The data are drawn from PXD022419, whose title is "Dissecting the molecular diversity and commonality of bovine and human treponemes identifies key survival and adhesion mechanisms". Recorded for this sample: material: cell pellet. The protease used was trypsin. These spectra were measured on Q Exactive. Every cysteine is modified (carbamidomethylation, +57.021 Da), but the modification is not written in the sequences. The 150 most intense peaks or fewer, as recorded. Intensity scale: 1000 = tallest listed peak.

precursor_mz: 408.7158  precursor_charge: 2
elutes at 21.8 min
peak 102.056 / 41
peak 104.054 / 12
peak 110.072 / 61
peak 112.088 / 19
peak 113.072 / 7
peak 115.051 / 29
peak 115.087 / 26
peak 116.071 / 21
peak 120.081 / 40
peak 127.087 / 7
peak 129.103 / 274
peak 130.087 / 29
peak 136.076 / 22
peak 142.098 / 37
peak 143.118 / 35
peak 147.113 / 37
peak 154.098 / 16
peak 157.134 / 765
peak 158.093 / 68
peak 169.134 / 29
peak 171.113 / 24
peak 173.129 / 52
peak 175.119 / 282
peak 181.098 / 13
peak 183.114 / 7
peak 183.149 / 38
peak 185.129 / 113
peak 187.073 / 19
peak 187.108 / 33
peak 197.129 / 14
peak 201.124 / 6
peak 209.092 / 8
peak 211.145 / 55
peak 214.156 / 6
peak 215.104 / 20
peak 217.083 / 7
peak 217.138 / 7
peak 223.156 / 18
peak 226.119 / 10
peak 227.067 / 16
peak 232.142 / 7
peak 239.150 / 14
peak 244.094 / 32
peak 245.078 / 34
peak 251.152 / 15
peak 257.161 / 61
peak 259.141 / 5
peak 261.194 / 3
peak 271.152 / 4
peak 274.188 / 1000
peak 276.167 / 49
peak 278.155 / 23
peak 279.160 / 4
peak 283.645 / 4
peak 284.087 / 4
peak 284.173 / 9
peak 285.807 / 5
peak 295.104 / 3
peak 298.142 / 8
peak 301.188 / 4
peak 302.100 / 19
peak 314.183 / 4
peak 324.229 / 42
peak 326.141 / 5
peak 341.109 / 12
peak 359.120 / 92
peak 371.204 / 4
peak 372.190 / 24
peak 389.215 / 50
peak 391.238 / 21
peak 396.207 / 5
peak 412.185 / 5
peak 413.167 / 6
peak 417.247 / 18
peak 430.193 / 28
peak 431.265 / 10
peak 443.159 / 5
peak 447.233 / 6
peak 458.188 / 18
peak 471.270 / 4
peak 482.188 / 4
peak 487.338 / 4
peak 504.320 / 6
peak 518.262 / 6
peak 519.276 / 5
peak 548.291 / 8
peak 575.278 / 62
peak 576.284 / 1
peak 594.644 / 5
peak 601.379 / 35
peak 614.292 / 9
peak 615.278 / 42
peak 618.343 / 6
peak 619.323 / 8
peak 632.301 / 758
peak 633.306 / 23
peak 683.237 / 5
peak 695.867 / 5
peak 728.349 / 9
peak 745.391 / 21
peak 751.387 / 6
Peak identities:
y2 274.188
a2 157.134
y6 632.301
y1 175.119
b2 185.129
internal GGED 359.120
y1-NH3 158.093
y5 575.278
y2-NH3 257.161
y3 389.215
y6-NH3 615.278
Imm-E 102.056
internal LG-CO 143.118
internal ED 245.078
internal DV-CO 187.108
internal GGE 244.094
internal GG 115.051
internal LG 171.113
y3-NH3 372.190
y6 isotope 633.306
y7 745.391
internal DV 215.104
internal GED 302.100
internal GE 187.073
Imm-R-NH3 112.088
internal ED-H2O 227.067
y6-H2O 614.292
internal ED-CO 217.083
a3 214.156
y4 518.262
y3-H2O 371.204
internal GED-H2O 284.087
y5 isotope 576.284
Ranking:
1. ALGGEDVR	0.99
Formula: C33H57N11O13; Precursor error: +4.1 ppm; Matched intensity: 74%; Backbone bonds with an ion: 7 of 7; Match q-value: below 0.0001; Measured neutral mass: 815.417 Da